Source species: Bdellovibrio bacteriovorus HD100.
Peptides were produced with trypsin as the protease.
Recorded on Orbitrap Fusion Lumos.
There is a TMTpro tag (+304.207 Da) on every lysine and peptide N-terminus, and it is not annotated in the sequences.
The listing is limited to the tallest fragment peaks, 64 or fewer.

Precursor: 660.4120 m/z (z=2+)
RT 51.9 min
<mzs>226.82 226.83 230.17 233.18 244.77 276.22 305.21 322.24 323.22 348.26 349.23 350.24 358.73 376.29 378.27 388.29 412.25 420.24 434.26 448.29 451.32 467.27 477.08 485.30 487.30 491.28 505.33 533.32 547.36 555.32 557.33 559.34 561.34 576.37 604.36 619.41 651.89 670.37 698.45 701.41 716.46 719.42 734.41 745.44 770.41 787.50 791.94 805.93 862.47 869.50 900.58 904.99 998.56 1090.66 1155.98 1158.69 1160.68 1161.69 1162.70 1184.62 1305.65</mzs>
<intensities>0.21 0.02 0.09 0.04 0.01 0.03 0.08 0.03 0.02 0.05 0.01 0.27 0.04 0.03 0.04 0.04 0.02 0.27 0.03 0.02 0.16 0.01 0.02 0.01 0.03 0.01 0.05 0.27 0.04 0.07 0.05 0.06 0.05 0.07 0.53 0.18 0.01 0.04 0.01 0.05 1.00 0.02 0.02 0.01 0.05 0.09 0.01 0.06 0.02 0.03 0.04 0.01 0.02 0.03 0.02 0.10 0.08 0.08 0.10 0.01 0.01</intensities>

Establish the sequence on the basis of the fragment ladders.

For precursor m/z 660.4120 and charge 2+: neutral mass 1318.809 Da.

From the C-terminus, the y series, with water plus one proton (19.018) as its origin:
y1 451.32: +432.30 = K(+304.21)
y3 619.41: +168.09 = tentatively A + P, order unknown
y4 716.46: +97.05 = P
y5 787.50: +71.04 = A
y6 900.58: +113.08 = L/I
Gap from the last y ion to MH+: 419.24 = D with the terminal +304.21

b-ion ladder, read starting at the N-terminus, from a single proton (1.007):
b1 420.24: +419.23 = D with the terminal +304.21
b2 533.32: +113.08 = L/I
b3 604.36: +71.04 = A
b4 701.41: +97.05 = P
b6 869.50: +168.09 = tentatively A + P, order unknown
Last b -> MH+ - H2O (whole peptide): 432.31 = K(+304.21)

From these steps alone: DLAP(168.09 Da)K. I and L are not distinguished.

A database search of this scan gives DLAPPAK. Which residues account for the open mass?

Gap 168.09 -> PA (168.090)
Calculated mass 1318.811 Da; observed 1318.809 Da.

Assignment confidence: confident
Fragment annotation: 716.46 [y_4], 604.36 [b_3], 533.32 [b_2], 420.24 [b_1], 619.41 [y_3], 451.32 [y_1], 787.50 [y_5], 305.21 [cleaved tag], 576.37 [a_3], 701.41 [b_4], 505.33 [a_2], 900.58 [y_6], 358.73 [y_4++], 869.50 [b_6], 698.45 [y_4-H2O]